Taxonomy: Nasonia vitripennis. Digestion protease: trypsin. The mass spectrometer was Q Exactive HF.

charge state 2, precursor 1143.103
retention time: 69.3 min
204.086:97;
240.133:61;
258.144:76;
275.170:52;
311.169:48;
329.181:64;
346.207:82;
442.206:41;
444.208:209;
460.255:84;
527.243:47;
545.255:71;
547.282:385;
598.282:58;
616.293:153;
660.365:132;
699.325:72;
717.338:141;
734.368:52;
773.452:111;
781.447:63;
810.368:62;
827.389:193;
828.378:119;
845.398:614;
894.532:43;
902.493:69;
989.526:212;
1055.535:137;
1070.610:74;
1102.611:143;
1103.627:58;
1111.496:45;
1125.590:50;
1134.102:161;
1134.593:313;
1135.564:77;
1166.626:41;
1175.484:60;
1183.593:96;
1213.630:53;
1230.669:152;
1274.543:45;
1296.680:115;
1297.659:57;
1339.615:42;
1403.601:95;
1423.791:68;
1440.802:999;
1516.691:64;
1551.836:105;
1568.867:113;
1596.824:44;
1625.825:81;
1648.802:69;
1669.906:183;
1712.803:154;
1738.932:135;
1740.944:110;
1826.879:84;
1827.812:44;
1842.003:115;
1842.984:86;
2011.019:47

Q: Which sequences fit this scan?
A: KEADTATQPIQLSELISNAQK
P(correct): 0.99

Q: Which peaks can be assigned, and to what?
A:
b2-H2O: 240.133
b2: 258.144
y2: 275.170
b3-H2O: 311.169
b3: 329.181
y3: 346.207
b4: 444.208
y4: 460.255
b5-H2O: 527.243
b5: 545.255
y5: 547.282
b6-H2O: 598.282
b6: 616.293
y6: 660.365
b7-H2O: 699.325
b7: 717.338
y7: 773.452
b8-H2O: 827.389
b8-NH3: 828.378
b8: 845.398
y8: 902.493
y9: 989.526
b10: 1055.535
y10: 1102.611
parent-H2O^2: 1134.102
parent-NH3^2: 1134.593
b11: 1183.593
y11-NH3: 1213.630
y11: 1230.669
b12: 1296.680
y13: 1440.802
y14-NH3: 1551.836
y14: 1568.867
b15: 1625.825
y15: 1669.906
b16: 1738.932
y16: 1740.944
y17: 1842.003
b19: 2011.019

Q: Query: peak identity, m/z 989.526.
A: m/z 989.526 is assigned as y9, that is, the last 9 residues (SELISNAQK), charge 1+.